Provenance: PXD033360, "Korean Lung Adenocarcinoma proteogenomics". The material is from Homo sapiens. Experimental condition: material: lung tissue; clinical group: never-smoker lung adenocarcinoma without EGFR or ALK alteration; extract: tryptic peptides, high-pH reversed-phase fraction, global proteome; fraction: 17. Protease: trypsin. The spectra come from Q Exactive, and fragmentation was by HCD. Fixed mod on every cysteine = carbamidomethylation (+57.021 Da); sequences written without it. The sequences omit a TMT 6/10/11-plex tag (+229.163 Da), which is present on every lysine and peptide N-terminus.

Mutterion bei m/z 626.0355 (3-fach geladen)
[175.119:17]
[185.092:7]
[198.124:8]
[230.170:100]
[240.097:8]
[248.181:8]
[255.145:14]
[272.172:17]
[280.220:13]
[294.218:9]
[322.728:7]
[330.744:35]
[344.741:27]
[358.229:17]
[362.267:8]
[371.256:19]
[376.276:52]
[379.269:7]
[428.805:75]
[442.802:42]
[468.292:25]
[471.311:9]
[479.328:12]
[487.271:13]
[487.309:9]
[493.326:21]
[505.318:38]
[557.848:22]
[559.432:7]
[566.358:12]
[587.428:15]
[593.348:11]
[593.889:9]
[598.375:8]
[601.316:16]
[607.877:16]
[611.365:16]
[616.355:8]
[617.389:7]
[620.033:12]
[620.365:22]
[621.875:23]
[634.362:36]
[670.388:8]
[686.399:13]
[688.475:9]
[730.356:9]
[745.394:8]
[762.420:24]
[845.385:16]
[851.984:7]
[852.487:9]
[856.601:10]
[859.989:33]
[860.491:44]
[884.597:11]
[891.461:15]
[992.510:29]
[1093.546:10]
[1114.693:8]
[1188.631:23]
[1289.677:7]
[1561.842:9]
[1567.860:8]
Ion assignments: y1 +K = 376.276; y2 +E = 505.318; y3 +E = 634.362; y4 +Q = 762.420; y5 +E = 891.461; y6 +T = 992.510; y8 +PV = 1188.631; y9 +T = 1289.677; b1 +K = 587.428; b1(2+) = 294.218; b2 +T = 688.475; b2(2+) = 344.741; b4 +PV = 884.597; b4(2+) = 442.802; b5(2+) +T = 493.326; b6 +E = 1114.693; b6(2+) = 557.848; b7(2+) +Q = 621.875; b8(2+) +E = 686.399; y2-H2O = 487.309; y3-H2O = 616.355; y4-NH3 = 745.394; a1 = 559.432; a4 = 856.601; p-H2O(3+) = 620.033; p-NH3(3+) = 620.365; whole tag = 230.170
Hits:
1. KTPVTEQEEK - confident
Calculated monoisotopic mass: 1875.0922 Da | Mass error: -4.0 ppm | Bond coverage: 8 of 9 | Protein: Sister chromatid cohesion protein PDS5 homolog B (PDS5B, Q9NTI5) | Protein positions: 1219-1228 | Protein's organism: Homo sapiens | Measured neutral mass: 1875.085 Da